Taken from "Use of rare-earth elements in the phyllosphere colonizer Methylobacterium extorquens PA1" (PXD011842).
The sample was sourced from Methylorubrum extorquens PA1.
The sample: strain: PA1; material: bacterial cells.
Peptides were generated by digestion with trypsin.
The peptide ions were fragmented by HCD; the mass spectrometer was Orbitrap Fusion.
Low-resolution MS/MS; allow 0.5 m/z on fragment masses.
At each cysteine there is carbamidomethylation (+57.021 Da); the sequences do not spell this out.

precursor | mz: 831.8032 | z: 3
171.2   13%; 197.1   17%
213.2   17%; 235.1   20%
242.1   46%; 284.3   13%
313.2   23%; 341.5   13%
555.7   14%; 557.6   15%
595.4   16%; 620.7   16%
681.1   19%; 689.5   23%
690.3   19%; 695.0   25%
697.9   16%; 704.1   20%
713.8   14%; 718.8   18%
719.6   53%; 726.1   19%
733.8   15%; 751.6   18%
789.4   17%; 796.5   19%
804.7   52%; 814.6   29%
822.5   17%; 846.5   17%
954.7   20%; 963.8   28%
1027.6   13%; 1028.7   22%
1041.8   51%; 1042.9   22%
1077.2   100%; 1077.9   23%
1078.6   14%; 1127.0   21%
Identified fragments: y22²⁺ 1077.2, y21²⁺ 1041.8, b3 242.1, y19²⁺ 963.8, y21³⁺ 695.0, y10 1028.7, y23²⁺ 1127.0, y19-H2O²⁺ or y9-NH3 954.7, y22³⁺ 718.8, y23³⁺ 751.6, y24³⁺ 789.4, b15²⁺ 697.9, b16²⁺ 733.8
Sequence: GALVAGVDEKGPAKTAGLEVGDVIVK
Assignment confidence: uncertain